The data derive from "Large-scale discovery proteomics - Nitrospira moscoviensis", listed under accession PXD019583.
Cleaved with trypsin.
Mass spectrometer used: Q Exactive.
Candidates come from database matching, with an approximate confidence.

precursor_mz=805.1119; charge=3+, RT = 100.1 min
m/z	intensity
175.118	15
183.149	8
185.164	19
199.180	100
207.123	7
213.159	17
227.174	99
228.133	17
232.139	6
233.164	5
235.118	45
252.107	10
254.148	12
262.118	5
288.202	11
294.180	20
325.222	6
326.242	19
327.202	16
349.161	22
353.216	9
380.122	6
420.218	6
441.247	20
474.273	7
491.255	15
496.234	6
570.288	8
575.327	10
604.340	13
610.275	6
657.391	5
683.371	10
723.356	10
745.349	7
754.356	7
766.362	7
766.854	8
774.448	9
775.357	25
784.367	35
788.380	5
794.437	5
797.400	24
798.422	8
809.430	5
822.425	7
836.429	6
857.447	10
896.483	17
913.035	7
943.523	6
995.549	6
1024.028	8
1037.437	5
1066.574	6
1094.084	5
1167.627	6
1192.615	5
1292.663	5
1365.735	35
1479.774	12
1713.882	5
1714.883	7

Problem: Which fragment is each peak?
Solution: 294.18 is y2; 441.25 is y3; 570.29 is y4; 683.37 is y5; 896.48 is y7; 995.55 is y8; 1167.63 is y10; 1365.74 is y12; 1479.77 is y13; 1713.88 is y15; 857.45 is y15++; 1094.08 is y19++; 227.17 is b2; 326.24 is b3; 199.18 is a2; 185.16 is internal LV-CO; 207.12 is internal PH-CO; 213.16 is internal LV; 228.13 is internal IN; 235.12 is internal PH; 252.11 is internal HN; 262.12 is internal NF; 327.20 is internal VIN; 349.16 is internal PHN; 1714.88 is y15 M+1

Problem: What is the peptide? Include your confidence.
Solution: ILVINFPHNPTTAVVNLEFFK
Posterior probability: 99%